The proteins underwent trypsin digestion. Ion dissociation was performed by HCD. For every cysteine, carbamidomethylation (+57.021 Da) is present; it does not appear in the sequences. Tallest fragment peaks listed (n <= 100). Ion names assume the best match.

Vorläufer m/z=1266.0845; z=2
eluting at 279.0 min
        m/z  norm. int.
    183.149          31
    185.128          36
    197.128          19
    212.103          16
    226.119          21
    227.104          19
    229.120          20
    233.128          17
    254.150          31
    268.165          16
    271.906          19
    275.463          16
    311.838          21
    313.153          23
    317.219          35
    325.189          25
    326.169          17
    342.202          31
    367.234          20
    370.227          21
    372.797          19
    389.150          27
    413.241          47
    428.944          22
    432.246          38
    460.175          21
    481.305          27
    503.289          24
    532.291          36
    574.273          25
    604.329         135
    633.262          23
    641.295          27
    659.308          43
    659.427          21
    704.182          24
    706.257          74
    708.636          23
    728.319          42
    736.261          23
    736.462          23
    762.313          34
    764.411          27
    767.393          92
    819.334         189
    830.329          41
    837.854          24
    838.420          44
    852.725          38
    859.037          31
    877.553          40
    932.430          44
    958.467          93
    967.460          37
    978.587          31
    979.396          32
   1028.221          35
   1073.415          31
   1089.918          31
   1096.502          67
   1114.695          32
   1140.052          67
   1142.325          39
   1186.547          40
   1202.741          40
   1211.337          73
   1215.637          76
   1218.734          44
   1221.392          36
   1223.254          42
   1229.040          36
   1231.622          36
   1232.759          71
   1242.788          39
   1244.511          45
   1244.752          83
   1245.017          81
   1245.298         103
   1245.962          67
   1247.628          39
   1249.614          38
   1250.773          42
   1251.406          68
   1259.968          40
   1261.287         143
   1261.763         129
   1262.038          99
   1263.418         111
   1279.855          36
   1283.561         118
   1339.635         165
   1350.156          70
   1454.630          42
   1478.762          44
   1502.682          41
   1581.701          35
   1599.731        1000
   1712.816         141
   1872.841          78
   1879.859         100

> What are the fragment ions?
317.22 -> y3 +GIK | 432.25 -> y4 +D | 503.29 -> y5 +A | 604.33 -> y6 +T | 767.39 -> y7 +Y | 838.42 -> y8 +A | 967.46 -> y9 +E | 1096.50 -> y10 +E | 1339.64 -> y12 +GW | 1502.68 -> y13 +Y | 1599.73 -> y14 +P | 1712.82 -> y15 +L | 1872.84 -> y16 +C | 185.13 -> b2 +AL | 413.24 -> b4 +LD | 659.31 -> b6 +MD | 819.33 -> b7 +C | 932.43 -> b8 +L | 1581.70 -> y14-H2O | 641.30 -> b6-H2O | 229.12 -> int. LD | 342.20 -> int. LLD | 389.15 -> int. DCL | 633.26 -> int. PYGWE | 762.31 -> int. PYGWEE

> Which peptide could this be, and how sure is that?
  ALLDMDCLPYGWEEAYTADGIK (confident)

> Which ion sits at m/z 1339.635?
For m/z 1339.635, the assignment is y12: the last 12 residues (GWEEAYTADGIK), charge 1+.